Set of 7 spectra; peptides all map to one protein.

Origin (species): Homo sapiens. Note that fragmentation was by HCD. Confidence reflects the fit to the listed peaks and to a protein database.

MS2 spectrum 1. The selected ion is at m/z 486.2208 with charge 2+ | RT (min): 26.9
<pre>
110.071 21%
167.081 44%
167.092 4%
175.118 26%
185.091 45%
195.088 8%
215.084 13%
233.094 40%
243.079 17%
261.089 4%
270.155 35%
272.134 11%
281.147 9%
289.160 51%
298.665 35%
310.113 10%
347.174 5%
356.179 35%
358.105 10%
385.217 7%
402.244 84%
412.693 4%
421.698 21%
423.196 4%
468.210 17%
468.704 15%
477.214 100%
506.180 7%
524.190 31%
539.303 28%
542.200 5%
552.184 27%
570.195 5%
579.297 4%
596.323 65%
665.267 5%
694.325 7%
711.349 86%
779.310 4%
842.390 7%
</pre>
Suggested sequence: EMDGHLNR (99%)
Assigned peaks: immonium H 110.071 | int GH-28 167.092 | y1 175.118 | int GH 195.088 | a2 233.094 | b2-18 243.079 | b2 261.089 | y4^2+ 270.155 | y2-17 272.134 | y2 289.160 | y5^2+ 298.665 | int DGH 310.113 | y6-18^2+ 347.174 | y6^2+ 356.179 | b3-18 358.105 | y3-17 385.217 | y3 402.244 | y7-18^2+ 412.693 | y7^2+ 421.698 | int DGHL 423.196 | parent-18^2+ 477.214 | y4 539.303 | a5 542.200 | b5-18 552.184 | b5 570.195 | y5-17 579.297 | y5 596.323 | b6-18 665.267 | y6-17 694.325 | y6 711.349 | b7-18 779.310 | y7 842.390

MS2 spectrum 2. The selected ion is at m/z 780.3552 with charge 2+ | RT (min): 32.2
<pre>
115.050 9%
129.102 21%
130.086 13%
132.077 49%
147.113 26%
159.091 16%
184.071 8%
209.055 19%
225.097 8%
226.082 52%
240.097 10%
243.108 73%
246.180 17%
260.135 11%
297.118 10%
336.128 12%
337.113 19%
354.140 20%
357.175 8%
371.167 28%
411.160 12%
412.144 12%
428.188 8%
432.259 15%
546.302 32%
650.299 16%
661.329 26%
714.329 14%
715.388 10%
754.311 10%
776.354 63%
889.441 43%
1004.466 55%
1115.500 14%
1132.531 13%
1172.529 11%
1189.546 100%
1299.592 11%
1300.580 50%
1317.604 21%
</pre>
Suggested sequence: NQQGQDIDDNWVK (99%)
Assigned peaks: y1-18 129.102 | y1-17 130.086 | y1 147.113 | immonium W 159.091 | b2-18 225.097 | b2-17 226.082 | b2 243.108 | y2 246.180 | b3-17 354.140 | int QDI 357.175 | b3 371.167 | b4-17 411.160 | b4 428.188 | y3 432.259 | y4 546.302 | y11-18^2+ 650.299 | y5 661.329 | y12-18^2+ 714.329 | y6 776.354 | y7 889.441 | y8 1004.466 | y9-17 1115.500 | y9 1132.531 | y10-17 1172.529 | y10 1189.546 | y11-18 1299.592 | y11-17 1300.580 | y11 1317.604

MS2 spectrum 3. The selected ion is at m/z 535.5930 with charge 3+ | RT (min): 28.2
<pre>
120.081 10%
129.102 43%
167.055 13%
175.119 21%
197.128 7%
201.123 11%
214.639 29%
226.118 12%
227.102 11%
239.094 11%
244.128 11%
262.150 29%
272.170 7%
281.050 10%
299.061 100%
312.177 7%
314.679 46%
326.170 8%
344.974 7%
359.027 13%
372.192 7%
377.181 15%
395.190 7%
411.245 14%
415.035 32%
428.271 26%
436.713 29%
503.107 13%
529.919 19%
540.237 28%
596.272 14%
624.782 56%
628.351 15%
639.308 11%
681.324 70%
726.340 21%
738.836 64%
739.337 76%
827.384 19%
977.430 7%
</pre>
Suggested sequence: KDLGGFDEDAEPRR (99%)
Assigned peaks: immonium F 120.081 | y1 175.119 | y3^2+ 214.639 | b2-18 226.118 | b2-17 227.102 | b2 244.128 | y5^2+ 314.679 | y6^2+ 372.192 | y3-17 411.245 | y3 428.271 | y7^2+ 436.713 | parent-17^3+ 529.919 | y10^2+ 596.272 | y11^2+ 624.782 | y5 628.351 | y12^2+ 681.324 | y13^2+ 738.836 | y13^2+ 13C 739.337

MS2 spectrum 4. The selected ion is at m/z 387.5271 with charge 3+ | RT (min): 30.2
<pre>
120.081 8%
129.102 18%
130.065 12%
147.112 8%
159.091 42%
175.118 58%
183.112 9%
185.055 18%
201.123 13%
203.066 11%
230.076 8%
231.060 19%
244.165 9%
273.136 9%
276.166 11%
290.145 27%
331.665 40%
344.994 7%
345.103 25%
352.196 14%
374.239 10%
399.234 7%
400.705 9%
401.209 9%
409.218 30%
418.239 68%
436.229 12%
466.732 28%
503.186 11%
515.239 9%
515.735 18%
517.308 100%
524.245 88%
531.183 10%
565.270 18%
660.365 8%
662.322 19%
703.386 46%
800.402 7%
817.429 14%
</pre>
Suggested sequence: IDDNWVKDR (99%)
Assigned peaks: immonium W 159.091 | y1 175.118 | a2 201.123 | int DD-28 203.066 | int DN 230.076 | int DD 231.060 | y2 290.145 | int DDN 345.103 | y5^2+ 352.196 | y6-17^2+ 400.705 | y3-17 401.209 | y6^2+ 409.218 | y3 418.239 | y7^2+ 466.732 | y8-18^2+ 515.239 | y8-17^2+ 515.735 | y4 517.308 | y8^2+ 524.245 | int DDNW 531.183 | y5 703.386 | y6-17 800.402 | y6 817.429

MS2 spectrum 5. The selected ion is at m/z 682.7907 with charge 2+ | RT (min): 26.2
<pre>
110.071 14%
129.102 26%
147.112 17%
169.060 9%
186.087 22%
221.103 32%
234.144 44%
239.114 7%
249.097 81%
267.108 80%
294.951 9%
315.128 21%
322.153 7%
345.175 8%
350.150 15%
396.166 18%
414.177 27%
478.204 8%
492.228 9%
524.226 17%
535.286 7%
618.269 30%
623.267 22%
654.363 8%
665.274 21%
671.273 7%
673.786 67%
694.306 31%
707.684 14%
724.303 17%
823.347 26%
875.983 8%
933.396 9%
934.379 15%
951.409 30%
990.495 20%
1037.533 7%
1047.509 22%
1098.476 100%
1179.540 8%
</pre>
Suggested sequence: EHFQEAMEESK (99%)
Assigned peaks: immonium H 110.071 | y1-18 129.102 | y1 147.112 | y2 234.144 | a2 239.114 | b2-18 249.097 | b2 267.108 | y3-18 345.175 | b3-18 396.166 | b3 414.177 | y4 492.228 | b4-18 524.226 | y10^2+ 618.269 | y5 623.267 | b5 671.273 | parent-18^2+ 673.786 | y6 694.306 | b6-18 724.303 | y7 823.347 | y8-18 933.396 | y8-17 934.379 | y8 951.409 | y9 1098.476

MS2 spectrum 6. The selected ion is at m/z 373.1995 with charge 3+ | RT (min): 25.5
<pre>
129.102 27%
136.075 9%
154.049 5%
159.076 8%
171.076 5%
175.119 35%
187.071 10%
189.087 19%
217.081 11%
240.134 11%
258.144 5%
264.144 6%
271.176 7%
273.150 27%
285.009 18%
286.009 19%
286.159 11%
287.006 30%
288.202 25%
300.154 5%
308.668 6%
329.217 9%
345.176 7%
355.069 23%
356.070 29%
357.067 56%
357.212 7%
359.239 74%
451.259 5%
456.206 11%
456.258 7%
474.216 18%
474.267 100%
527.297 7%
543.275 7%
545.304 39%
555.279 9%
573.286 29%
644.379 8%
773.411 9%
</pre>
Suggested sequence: SEKEVADAIR (99%)
Assigned peaks: int AD-28 159.076 | y1 175.119 | int AD 187.071 | a2 189.087 | b2 217.081 | int EK-18 240.134 | int EK 258.144 | y2-17 271.176 | y2 288.202 | int EVA 300.154 | b3 345.176 | int KEV 357.212 | y3 359.239 | y8^2+ 451.259 | b4-18 456.206 | y4-18 456.258 | b4 474.216 | y4 474.267 | y5-18 527.297 | y5 545.304 | b5-18 555.279 | b5 573.286 | y7 773.411

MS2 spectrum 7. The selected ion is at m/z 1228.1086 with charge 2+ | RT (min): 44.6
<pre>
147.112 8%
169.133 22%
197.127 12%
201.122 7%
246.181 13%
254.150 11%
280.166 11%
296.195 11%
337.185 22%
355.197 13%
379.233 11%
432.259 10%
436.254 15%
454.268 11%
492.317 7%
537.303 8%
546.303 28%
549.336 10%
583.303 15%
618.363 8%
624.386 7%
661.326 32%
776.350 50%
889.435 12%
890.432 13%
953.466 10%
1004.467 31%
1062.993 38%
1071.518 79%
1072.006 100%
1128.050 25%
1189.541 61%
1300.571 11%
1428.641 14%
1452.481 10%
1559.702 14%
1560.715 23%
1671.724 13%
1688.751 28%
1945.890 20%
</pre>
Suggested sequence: ISLPVGTVENQQGQDIDDNWVK (99%)
Assigned peaks: y1 147.112 | int PV-28 169.133 | int PV 197.127 | b2 201.122 | y2 246.181 | int PVG 254.150 | b3-18 296.195 | int PVGT 355.197 | y3 432.259 | b5-18 492.317 | y4 546.303 | b6-18 549.336 | int PVGTVE 583.303 | y5 661.326 | y6 776.350 | y7 889.435 | y7 13C 890.432 | y8 1004.467 | y19-17^2+ 1062.993 | y19^2+ 1071.518 | y20^2+ 1128.050 | y10 1189.541 | y11-17 1300.571 | y12-17 1428.641 | y13 1559.702 | y13 13C 1560.715 | y14-17 1671.724 | y14 1688.751 | y17 1945.890

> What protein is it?
45 kDa calcium-binding protein (SDF4, Q9BRK5).

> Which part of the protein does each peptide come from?
EMDGHLNR (68-75), KDLGGFDEDAEPRR (85-98), EHFQEAMEESK (133-143), SEKEVADAIR (173-182), ISLPVGTVENQQGQDIDDNWVK (259-280), NQQGQDIDDNWVK (268-280), IDDNWVKDR (274-282).

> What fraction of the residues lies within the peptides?
67 of 362 residues covered (19%).